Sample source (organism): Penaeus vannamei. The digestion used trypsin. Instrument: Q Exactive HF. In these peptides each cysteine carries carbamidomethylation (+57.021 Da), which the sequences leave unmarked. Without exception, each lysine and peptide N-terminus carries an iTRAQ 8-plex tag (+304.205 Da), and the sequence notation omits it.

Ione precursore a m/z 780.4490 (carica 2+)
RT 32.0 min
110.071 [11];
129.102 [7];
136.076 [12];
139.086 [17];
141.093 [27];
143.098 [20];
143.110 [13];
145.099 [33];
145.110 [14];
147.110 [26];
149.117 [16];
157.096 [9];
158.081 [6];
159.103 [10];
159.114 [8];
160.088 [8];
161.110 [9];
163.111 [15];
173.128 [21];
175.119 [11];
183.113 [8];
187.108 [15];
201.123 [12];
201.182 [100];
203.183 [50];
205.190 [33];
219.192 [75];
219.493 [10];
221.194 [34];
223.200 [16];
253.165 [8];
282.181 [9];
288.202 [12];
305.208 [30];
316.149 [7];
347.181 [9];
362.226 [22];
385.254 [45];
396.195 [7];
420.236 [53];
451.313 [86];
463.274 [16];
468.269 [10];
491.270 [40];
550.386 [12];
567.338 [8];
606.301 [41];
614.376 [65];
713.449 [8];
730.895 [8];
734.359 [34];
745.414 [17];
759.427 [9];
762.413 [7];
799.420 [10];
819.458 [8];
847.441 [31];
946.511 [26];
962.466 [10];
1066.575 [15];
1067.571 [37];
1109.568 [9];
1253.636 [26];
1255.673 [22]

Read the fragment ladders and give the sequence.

Precursor record: m/z 780.4490 | charge 2+ | neutral mass 1558.883 Da.

From a start of water plus a proton (19.018), the y ions read from the C-terminal end:
y1 451.313: +432.295 = K(+304.21)
y2 614.376: +163.063 = Y
y3 713.449: +99.073 = V
Remaining mass between the last y ion and MH+: 846.44 = an unresolved gap

Starting from a proton (1.007), the b series reads from the N-terminus:
b1 420.236: +419.229 = D with the terminal +304.21
b2 491.270: +71.034 = A
b3 606.301: +115.031 = D
b4 734.359: +128.058 = Q
b5 847.441: +113.082 = L/I
b6 946.511: +99.070 = V
b7 1109.568: +163.057 = Y
Last b -> MH+ - H2O (whole peptide): 432.31 = K(+304.21)

DADQLVYK, calculated mass 1558.882 Da, is the peptide that was matched. Caveat: nothing in these steps tells L from I.

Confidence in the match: 99%
Peaks accounted for: {"y1": 451.313, "y2": 614.376, "y3": 713.449, "b1": 420.236, "b2": 491.270, "b3": 606.301, "b4": 734.359, "b5": 847.441, "b6": 946.511, "b7": 1109.568, "a2": 463.274, "imm Y": 136.076, "cleaved tag": 305.208}